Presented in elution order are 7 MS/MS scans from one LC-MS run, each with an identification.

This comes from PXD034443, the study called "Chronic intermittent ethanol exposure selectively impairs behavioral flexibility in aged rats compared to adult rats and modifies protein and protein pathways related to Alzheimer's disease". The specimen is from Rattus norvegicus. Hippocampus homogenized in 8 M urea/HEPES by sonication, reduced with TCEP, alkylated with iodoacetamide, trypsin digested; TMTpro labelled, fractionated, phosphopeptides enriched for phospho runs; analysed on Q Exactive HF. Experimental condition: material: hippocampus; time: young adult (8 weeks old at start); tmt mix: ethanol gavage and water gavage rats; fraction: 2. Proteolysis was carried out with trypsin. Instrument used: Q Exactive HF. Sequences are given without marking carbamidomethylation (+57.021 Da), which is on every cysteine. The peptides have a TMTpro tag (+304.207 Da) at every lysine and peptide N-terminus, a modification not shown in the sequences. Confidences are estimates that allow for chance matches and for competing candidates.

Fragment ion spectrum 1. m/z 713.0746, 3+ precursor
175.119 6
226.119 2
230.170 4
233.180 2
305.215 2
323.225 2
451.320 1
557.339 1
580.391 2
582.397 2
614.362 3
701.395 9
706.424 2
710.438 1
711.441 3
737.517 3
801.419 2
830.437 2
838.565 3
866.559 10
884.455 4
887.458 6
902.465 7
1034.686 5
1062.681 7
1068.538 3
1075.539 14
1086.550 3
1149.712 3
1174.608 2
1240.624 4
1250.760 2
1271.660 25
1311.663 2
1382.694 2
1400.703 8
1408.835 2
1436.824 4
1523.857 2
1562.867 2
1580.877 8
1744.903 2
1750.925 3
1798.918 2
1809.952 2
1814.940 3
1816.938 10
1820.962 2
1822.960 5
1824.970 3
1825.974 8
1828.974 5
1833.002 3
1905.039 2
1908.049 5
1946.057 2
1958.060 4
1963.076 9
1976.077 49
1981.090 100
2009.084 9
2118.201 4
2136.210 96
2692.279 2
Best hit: KEPVSTGESGPVSVR (confident, 99%)
Modifications: only the fixed ones
Chemical formula: C80[13C]14H159N21[15N]4O30
Cleavages seen: 11 of 14
Taxon: Rattus norvegicus
Assignments: 175.119: y1 | 305.215: intact tag | 557.339: y5 | 614.362: y6 | 701.395: y7 | 737.517: b1 | 830.437: y8 | 838.565: a2 | 866.559: b2 | 887.458: y9 | 1034.686: a4 | 1062.681: b4 | 1075.539: y11 | 1149.712: b5 | 1174.608: y12 | 1250.760: b6 | 1271.660: y13 | 1382.694: y14-H2O | 1400.703: y14 | 1408.835: a8 | 1436.824: b8 | 1523.857: b9 | 1562.867: b10-H2O | 1580.877: b10 | 1946.057: b14-NH3

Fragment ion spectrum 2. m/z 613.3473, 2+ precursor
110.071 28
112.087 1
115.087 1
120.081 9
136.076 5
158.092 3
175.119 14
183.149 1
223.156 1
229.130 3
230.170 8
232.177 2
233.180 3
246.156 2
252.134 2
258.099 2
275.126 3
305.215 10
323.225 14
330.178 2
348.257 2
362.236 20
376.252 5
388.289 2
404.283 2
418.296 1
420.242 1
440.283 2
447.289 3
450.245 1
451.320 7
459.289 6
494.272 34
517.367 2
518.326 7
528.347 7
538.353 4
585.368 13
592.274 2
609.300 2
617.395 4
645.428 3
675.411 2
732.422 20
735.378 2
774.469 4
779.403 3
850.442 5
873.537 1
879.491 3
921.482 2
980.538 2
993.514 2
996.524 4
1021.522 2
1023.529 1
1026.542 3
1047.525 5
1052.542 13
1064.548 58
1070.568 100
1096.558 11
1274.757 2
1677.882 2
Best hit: AAAVDFTAR (confident, 99%)
Modifications: only the fixed ones
Chemical formula: C48[13C]7H89N13[15N]2O16
Cleavages seen: 8 of 8
Assignments: 112.087: imm R-NH3 | 120.081: imm F | 158.092: y1-NH3 | 175.119: y1 | 229.130: y2-NH3 | 246.156: y2 | 305.215: intact tag | 330.178: y3-NH3 | 348.257: a1 | 376.252: b1 | 447.289: b2 | 494.272: y4 | 518.326: b3 | 592.274: y5-NH3 | 609.300: y5 | 617.395: b4 | 732.422: b5 | 779.403: y7 | 850.442: y8 | 879.491: b6 | 980.538: b7

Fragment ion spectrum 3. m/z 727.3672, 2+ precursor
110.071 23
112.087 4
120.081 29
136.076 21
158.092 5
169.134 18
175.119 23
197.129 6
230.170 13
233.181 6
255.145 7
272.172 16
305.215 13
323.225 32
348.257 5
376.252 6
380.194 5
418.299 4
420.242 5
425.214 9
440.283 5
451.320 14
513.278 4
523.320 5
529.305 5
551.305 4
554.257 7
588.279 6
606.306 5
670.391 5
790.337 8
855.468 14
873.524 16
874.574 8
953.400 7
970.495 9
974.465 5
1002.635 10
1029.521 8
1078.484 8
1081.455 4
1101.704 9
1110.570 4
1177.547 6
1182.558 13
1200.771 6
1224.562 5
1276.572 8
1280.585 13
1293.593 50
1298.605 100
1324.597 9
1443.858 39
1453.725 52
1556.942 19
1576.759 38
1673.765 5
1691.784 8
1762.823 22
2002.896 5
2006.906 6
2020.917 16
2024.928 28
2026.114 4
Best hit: AFFTEEYSR (fairly confident, 90%)
Modifications: only the fixed ones
Chemical formula: C61[13C]7H97N13[15N]2O20
Cleavages seen: 6 of 8
Taxon: Rattus norvegicus
Assignments: 112.087: imm R-NH3 | 120.081: imm F | 136.076: imm Y | 158.092: y1-NH3 | 175.119: y1 | 305.215: intact tag | 348.257: a1 | 376.252: b1 | 425.214: y3 | 523.320: b2 | 554.257: y4 | 670.391: b3 | 1029.521: b6 | 1078.484: y8 | 1453.725: p

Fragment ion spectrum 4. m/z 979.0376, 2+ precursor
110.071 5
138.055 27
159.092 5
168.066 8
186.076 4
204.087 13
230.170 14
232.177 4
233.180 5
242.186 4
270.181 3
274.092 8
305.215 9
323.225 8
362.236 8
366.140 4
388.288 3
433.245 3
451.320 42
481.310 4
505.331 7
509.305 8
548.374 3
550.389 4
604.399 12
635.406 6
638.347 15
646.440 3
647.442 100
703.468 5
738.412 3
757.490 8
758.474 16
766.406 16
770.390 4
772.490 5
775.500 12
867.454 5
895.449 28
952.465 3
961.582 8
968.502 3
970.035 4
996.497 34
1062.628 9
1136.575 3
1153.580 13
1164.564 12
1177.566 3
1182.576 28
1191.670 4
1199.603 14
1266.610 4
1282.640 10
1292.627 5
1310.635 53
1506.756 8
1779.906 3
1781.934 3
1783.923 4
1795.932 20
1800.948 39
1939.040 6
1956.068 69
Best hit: GFEQETWQPVK (confident, 99%)
Modifications: only the fixed ones
Chemical formula: C78[13C]14H139N17[15N]4O25
Cleavages seen: 10 of 10
Assignments: 159.092: imm W | 305.215: intact tag | 362.236: b1 | 451.320: y1 | 481.310: a2 | 509.305: b2 | 550.389: y2 | 638.347: b3 | 647.442: y3 | 738.412: a4 | 757.490: y4-H2O | 758.474: y4-NH3 | 766.406: b4 | 775.500: y4 | 867.454: a5 | 895.449: b5 | 961.582: y5 | 968.502: a6 | 970.035: p-H2O^2 | 996.497: b6 | 1062.628: y6 | 1164.564: b7-H2O | 1182.576: b7 | 1191.670: y7 | 1282.640: a8 | 1292.627: b8-H2O | 1310.635: b8 | 1506.756: b10

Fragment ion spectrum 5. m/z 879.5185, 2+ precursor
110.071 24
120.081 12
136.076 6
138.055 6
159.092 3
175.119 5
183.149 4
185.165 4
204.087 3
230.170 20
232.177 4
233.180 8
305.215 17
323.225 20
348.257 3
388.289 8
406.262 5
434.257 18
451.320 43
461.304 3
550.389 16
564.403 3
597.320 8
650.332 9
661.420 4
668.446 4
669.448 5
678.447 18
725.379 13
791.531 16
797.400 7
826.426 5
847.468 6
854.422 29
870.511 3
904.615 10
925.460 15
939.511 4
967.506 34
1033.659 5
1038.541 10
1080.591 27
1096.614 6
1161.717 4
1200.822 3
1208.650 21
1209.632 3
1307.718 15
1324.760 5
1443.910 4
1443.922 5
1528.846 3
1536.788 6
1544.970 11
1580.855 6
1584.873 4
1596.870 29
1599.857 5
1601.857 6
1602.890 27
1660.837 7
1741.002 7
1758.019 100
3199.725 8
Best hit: EYQELLQVK (confident, 99%)
Modifications: only the fixed ones
Chemical formula: C68[13C]14H134N14[15N]4O23
Cleavages seen: 8 of 8
Assignments: 136.076: imm Y | 305.215: intact tag | 406.262: a1 | 434.257: b1 | 451.320: y1 | 550.389: y2 | 597.320: b2 | 661.420: y3-NH3 | 678.447: y3 | 725.379: b3 | 791.531: y4 | 826.426: a4 | 854.422: b4 | 870.511: p-H2O^2 | 904.615: y5 | 939.511: a5 | 967.506: b5 | 1033.659: y6 | 1080.591: b6 | 1161.717: y7 | 1208.650: b7 | 1307.718: b8 | 1758.019: p

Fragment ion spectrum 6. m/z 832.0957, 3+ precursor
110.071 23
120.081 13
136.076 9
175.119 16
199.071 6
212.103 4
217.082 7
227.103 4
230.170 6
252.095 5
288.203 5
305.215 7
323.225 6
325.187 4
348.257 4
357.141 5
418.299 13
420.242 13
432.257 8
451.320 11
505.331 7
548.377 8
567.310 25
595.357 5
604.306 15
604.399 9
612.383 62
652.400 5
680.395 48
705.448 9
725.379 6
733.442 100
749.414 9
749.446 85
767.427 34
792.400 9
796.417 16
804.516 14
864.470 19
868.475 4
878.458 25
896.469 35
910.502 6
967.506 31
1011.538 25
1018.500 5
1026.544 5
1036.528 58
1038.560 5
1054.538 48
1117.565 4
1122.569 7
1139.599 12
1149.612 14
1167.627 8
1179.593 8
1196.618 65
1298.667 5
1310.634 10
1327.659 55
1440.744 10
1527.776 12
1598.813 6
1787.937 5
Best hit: DFLSEASIMGQFDHPNIIR (confident, 99%)
Modifications: only the fixed ones
Chemical formula: C105[13C]7H173N27[15N]2O33S
Cleavages seen: 16 of 18
Assignments: 110.071: imm H | 120.081: imm F | 175.119: y1 | 199.071: int(SE-H2O) | 212.103: int(PN) | 217.082: int(SE) | 288.203: y2 | 305.215: intact tag | 325.187: int(PNI) | 420.242: b1 | 567.310: b2 | 595.357: y5-NH3 | 612.383: y5 | 652.400: a3 | 680.395: b3 | 749.414: b4-H2O | 749.446: y6 | 767.427: b4 | 864.470: y7 | 868.475: a5 | 878.458: b5-H2O | 896.469: b5 | 967.506: b6 | 1011.538: y8 | 1026.544: a7 | 1036.528: b7-H2O | 1054.538: b7 | 1122.569: y9-NH3 | 1139.599: y9 | 1149.612: b8-H2O | 1167.627: b8 | 1179.593: y10-NH3 | 1196.618: y10 | 1298.667: b9 | 1310.634: y11-NH3 | 1327.659: y11 | 1440.744: y12 | 1527.776: y13 | 1598.813: y14

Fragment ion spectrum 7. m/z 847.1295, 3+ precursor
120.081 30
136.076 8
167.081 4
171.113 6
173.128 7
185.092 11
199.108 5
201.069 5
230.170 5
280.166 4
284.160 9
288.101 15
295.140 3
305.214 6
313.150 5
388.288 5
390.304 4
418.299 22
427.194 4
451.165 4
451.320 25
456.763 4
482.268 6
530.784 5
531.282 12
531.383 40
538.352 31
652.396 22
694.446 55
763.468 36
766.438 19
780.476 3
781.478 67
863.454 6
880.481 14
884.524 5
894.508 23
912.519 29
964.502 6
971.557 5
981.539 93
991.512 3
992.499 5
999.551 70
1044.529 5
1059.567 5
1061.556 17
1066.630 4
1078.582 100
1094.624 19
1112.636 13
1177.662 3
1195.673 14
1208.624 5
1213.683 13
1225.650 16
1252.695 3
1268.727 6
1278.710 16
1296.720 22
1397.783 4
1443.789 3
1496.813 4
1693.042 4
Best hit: LIYSMSLTTFPTNNNSK (confident, 99%)
Modifications: only the fixed ones
Chemical formula: C101[13C]14H185N23[15N]4O34S
Cleavages seen: 15 of 16
Taxon: Rattus norvegicus
Assignments: 120.081: imm F | 136.076: imm Y | 171.113: int(PT-CO) | 199.108: int(PT) | 295.140: int(PTN-H2O) | 305.214: intact tag | 313.150: int(PTN) | 390.304: a1 | 418.299: b1 | 427.194: int(PTNN) | 451.320: y1 | 482.268: y6-H2O^2 | 530.784: y7-H2O^2 | 531.282: y7-NH3^2 | 531.383: b2 | 538.352: y2 | 652.396: y3 | 694.446: b3 | 763.468: b4-H2O | 766.438: y4 | 781.478: b4 | 863.454: y5-NH3 | 880.481: y5 | 884.524: a5 | 894.508: b5-H2O | 912.519: b5 | 964.502: y6-NH3 | 971.557: a6 | 999.551: b6 | 1078.582: y7 | 1094.624: b7-H2O | 1112.636: b7 | 1195.673: b8-H2O | 1208.624: y8-NH3 | 1213.683: b8 | 1225.650: y8 | 1296.720: b9-H2O | 1443.789: b10-H2O